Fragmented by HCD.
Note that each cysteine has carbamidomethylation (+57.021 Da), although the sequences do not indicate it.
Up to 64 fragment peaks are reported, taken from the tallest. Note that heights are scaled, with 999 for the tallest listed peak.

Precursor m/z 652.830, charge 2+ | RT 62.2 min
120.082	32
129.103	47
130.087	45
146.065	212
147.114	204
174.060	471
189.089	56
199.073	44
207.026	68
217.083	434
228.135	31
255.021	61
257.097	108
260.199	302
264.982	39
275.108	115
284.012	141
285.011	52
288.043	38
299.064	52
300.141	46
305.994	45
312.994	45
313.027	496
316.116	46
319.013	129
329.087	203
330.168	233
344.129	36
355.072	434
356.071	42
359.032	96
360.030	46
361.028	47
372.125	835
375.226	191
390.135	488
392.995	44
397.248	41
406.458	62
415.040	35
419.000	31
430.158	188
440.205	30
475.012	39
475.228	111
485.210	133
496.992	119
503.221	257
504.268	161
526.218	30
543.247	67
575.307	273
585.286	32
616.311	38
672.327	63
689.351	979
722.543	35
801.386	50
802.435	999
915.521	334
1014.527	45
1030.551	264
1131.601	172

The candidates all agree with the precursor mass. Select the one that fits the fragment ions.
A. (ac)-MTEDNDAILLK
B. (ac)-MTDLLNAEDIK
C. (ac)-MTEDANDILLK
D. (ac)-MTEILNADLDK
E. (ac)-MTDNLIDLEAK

Option B. The b and y ions that match come to 6 for A, 16 for B, 6 for C, 6 for D and 8 for E.

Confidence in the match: 99%
Marked peaks:
y1-H2O	129.103
y1-NH3	130.087
a1	146.065
y1	147.114
b1	174.060
internal-TD-CO	189.089
internal-TD-H2O	199.073
internal-TD	217.083
internal-LN	228.135
b2-H2O	257.097
y2	260.199
b2	275.108
internal-AED	316.116
internal-TDL	330.168
b3-H2O	372.125
y3	375.226
b3	390.135
internal-NAED	430.158
a4	475.228
b4-H2O	485.210
b4	503.221
y4	504.268
y5	575.307
b5	616.311
y6-NH3	672.327
y6	689.351
b7	801.386
y7	802.435
y8	915.521
y9	1030.551
y10	1131.601